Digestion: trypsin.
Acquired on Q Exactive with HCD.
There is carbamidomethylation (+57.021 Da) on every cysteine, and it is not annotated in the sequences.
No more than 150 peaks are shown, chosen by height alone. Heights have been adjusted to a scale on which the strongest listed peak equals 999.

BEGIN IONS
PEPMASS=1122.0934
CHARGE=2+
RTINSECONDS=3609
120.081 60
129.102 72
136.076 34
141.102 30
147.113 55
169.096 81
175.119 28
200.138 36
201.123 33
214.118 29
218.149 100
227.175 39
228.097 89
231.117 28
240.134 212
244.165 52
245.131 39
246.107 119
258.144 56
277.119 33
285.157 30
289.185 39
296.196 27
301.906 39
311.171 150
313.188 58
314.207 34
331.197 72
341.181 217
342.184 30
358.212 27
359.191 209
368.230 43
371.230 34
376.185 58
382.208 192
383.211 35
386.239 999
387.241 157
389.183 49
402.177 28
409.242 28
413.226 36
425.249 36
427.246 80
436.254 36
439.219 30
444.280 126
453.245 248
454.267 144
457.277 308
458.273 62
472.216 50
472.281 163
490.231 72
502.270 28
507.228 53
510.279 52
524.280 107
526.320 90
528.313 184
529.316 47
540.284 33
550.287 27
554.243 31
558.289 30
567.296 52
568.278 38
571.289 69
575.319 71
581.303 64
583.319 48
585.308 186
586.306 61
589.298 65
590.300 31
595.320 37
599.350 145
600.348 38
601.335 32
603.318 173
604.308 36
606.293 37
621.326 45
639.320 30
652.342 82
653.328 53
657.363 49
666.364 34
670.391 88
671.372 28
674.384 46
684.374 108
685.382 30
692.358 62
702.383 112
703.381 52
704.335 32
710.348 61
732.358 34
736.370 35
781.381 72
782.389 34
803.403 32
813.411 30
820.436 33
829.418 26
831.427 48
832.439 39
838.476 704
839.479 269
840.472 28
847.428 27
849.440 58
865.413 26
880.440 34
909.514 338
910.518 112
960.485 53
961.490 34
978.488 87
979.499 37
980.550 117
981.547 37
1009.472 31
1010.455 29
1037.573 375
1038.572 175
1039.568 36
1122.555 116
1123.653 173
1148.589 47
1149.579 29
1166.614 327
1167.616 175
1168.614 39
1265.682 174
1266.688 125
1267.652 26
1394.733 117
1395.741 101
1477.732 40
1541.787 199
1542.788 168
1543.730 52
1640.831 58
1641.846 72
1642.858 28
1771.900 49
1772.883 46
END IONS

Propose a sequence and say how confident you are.
TGSLIMVFEVEGAAPAAAAAPAAK [very strong]

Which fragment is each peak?
386.239 [y4]; 838.476 [y10]; 1037.573 [y13]; 909.514 [y11]; 1166.614 [y14]; 457.277 [y5]; 839.479 [y10 isotope]; 453.245 [internal PAAAAA]; 341.181 [b4-H2O]; 240.134 [internal AAP]; 359.191 [b4]; 1541.787 [y17]; 382.208 [internal PAAAA]; 585.308 [b6-H2O]; 528.313 [y6]; 1167.616 [y14 isotope]; 1038.572 [y13 isotope]; 1265.682 [y15]; 603.318 [b6]; 1542.788 [y17 isotope]; 387.241 [y4 isotope]; 311.171 [internal AAPA]; 599.350 [y7]; 454.267 [b5-H2O]; 1266.688 [y15 isotope]; 246.107 [b3]; 1394.733 [y16]; 980.550 [y12]; 702.383 [b7]; 910.518 [y11 isotope]; 684.374 [b7-H2O]; 1395.741 [y16 isotope]; 218.149 [y2]; 228.097 [b3-H2O]; 670.391 [y8]; 978.488 [b9]; 169.096 [internal AP]; 331.197 [a4]; 129.102 [y1-H2O]; 575.319 [a6]; 586.306 [b6-H2O isotope]; 120.081 [immonium F]; 376.185 [internal VFE]; 258.144 [internal GSL]; 147.113 [y1]; 960.485 [b9-H2O]; 507.228 [internal MVFE]; 703.381 [b7 isotope]; 1771.900 [y19]; 529.316 [y6 isotope]; 368.230 [y4-H2O]; 1168.614 [y14 2nd isotope]; 245.131 [internal IM]; 227.175 [internal LI]; 289.185 [y3]; 600.348 [y7 isotope]; 979.499 [b9 isotope]; 981.547 [y12 isotope]; 1039.568 [y13 2nd isotope]; 200.138 [y2-H2O]; 383.211 [internal PAAAA isotope]; 314.207 [internal SLI]; 371.230 [internal GSLI]; 961.490 [b9-H2O isotope]; 201.123 [y2-NH3]; 277.119 [internal FE]; 285.157 [internal AAAA]; 342.184 [b4-H2O isotope]; 141.102 [internal AP-CO]; 685.382 [b7-H2O isotope]; 214.118 [internal AAA]; 231.117 [internal MV]; 296.196 [internal SLI-H2O]

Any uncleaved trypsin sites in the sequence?
The peptide contains none.

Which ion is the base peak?
Assignment for m/z 386.239: y4, i.e. the last 4 residues (PAAK), charge 1+.

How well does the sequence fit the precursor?
Theoretical m/z = 1122.0907, thus error = +2.4 ppm.